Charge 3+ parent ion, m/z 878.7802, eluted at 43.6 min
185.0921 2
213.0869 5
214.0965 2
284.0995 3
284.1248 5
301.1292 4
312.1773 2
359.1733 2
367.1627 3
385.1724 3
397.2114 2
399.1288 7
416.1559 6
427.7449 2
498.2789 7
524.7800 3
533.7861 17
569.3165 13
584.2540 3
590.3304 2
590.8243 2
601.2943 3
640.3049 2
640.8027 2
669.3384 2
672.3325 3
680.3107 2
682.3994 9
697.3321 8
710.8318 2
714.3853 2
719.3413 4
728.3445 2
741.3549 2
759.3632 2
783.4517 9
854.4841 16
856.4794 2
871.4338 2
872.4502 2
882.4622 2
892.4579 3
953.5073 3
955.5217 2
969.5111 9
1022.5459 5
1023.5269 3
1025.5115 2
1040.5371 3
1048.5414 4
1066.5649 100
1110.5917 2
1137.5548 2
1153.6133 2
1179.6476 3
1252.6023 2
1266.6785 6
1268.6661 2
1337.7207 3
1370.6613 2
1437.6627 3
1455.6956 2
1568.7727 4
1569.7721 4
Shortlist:
  WNDPAIKAENSAASLPDATIASVHR: near certain
Mods: none
Formula: C114H180N34O38
Monoisotopic mass: 2633.3198 Da
Mass error: -0.4 ppm
Intensity explained: 82%
Cleavages seen: 16 of 24
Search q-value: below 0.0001
Source protein: Phosphate-binding protein (pstS, Q0RBM6)
Location: 152-176
Neutral mass: 2633.319 Da
Fragment ions:
185.0921 2 int. DP-CO
213.0869 5 int. DP
214.0965 2 ?
284.0995 3 b2-NH3+
284.1248 5 int. DPA
301.1292 4 b2+
312.1773 2 y2+
359.1733 2 ?
367.1627 3 ?
385.1724 3 int. PDAT
397.2114 2 int. DPAI
399.1288 7 b3-NH3+
416.1559 6 b3+
427.7449 2 y8++
498.2789 7 y4+
524.7800 3 y10-H2O++
533.7861 17 y10++
569.3165 13 y5+
584.2540 3 b5+
590.3304 2 y11++
590.8243 2 ?
601.2943 3 ?
640.3049 2 b12-H2O++
640.8027 2 b12-NH3++
669.3384 2 a6+
672.3325 3 ?
680.3107 2 b6-NH3+
682.3994 9 y6+
697.3321 8 b6+
710.8318 2 ?
714.3853 2 ?
719.3413 4 b14-H2O++
728.3445 2 b14++
741.3549 2 ?
759.3632 2 ?
783.4517 9 y7+
854.4841 16 y8+
856.4794 2 ?
871.4338 2 ?
872.4502 2 ?
882.4622 2 ?
892.4579 3 ?
953.5073 3 ?
955.5217 2 ?
969.5111 9 y9+
1022.5459 5 ?
1023.5269 3 ?
1025.5115 2 b9+
1040.5371 3 ?
1048.5414 4 y10-H2O+
1066.5649 100 y10+
1110.5917 2 ?
1137.5548 2 ?
1153.6133 2 ?
1179.6476 3 y11+
1252.6023 2 ?
1266.6785 6 y12+
1268.6661 2 ?
1337.7207 3 y13+
1370.6613 2 ?
1437.6627 3 b14-H2O+
1455.6956 2 b14+
1568.7727 4 b15+
1569.7721 4 b15+ 13C

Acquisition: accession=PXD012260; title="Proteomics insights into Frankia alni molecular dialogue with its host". The sample derives from Frankia alni ACN14a. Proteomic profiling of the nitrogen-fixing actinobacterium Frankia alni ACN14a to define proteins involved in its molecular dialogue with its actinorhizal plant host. The sample: strain: ACN14a. Peptides were generated by digestion with trypsin. Data were collected on Q Exactive.